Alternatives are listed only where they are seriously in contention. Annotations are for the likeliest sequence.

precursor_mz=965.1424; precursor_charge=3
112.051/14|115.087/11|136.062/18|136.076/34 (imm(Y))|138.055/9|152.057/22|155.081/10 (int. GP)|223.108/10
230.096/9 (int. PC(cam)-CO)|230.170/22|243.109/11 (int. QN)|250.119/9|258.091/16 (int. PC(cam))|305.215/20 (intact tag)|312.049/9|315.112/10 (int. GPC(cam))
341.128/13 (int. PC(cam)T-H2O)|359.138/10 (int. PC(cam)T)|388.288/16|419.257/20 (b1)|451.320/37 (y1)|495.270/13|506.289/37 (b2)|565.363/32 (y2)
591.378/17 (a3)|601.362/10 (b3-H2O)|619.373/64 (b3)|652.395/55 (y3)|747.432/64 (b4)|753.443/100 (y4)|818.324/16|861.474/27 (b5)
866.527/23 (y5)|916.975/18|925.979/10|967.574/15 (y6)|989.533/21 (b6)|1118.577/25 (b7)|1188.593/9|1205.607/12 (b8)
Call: (tmtpro)-NSIQNQESYEDGPC(cam)TITSNK(tmtpro)
Probability: 99%
Modifications: a TMTpro tag on the N-terminus, carbamidomethylation on C14 and a TMTpro tag on K20
Calculated monoisotopic mass: 2892.4057 Da
Matched intensity: 77%
Protein match: Trafficking protein particle complex subunit 8 (TRAPPC8, Q9Y2L5)
Residues: 252-271
Organism: Homo sapiens
Precursor neutral mass: 2892.405 Da

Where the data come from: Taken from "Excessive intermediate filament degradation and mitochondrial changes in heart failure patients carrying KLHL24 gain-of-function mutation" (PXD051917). Sampled organism(s): Homo sapiens. Enzyme: trypsin. For these measurements the instrument was Orbitrap Exploris 480 and fragmentation was done by HCD.